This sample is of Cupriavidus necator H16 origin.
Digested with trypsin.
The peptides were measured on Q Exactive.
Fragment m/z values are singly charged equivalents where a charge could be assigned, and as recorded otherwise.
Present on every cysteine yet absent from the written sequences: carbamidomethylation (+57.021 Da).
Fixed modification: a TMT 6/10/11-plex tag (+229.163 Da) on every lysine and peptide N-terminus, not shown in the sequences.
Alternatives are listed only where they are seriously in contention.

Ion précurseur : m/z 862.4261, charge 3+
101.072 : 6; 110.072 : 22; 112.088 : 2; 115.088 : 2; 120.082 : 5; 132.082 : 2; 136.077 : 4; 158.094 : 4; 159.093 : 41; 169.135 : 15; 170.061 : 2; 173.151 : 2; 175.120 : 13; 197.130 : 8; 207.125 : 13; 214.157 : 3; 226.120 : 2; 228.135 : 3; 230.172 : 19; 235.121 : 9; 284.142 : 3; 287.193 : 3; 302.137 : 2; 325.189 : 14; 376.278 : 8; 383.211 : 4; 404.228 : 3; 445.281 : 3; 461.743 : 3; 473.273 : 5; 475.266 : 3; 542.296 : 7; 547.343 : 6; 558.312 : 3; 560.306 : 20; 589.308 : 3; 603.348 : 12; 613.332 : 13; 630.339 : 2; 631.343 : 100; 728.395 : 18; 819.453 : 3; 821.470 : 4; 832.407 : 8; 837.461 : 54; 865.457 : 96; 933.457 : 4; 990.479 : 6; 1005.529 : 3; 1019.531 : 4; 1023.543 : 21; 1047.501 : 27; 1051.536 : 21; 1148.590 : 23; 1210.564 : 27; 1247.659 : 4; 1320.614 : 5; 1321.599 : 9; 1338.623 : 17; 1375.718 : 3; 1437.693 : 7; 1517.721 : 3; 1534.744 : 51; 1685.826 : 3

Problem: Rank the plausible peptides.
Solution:
* GWSAPHWPVQYGGTGWNATQR: 99%

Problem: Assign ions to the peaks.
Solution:
175.120  y1
404.228  y3
475.266  y4
589.308  y5
832.407  y7
933.457  y8
990.479  y9
1047.501  y10
1210.564  y11
1338.623  y12
1437.693  y13
1534.744  y14
287.193  b1
473.273  b2
560.306  b3
631.343  b4
728.395  b5
865.457  b6
1051.536  b7
1148.590  b8
1247.659  b9
1375.718  b10
158.094  y1-NH3
1320.614  y12-H2O
1321.599  y12-NH3
1517.721  y14-NH3
542.296  b3-H2O
613.332  b4-H2O
445.281  a2
603.348  a4
837.461  a6
1023.543  a7
169.135  int. PV-CO
197.130  int. PV
207.125  int. PH-CO
228.135  int. VQ
235.121  int. PH
284.142  int. WP
325.189  int. PVQ
383.211  int. WPV
101.072  immonium Q
110.072  immonium H
112.088  immonium R-NH3
136.077  immonium Y
159.093  immonium W
230.172  tag ion

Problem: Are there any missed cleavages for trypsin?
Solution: None were missed.

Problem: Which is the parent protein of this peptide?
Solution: Acyl-CoA dehydrogenase (H16_A1067, Q0KCR3), residues 54 to 74.

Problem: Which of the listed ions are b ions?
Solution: b1, b2, b3, b4, b5, b6, b7, b8, b9 and b10.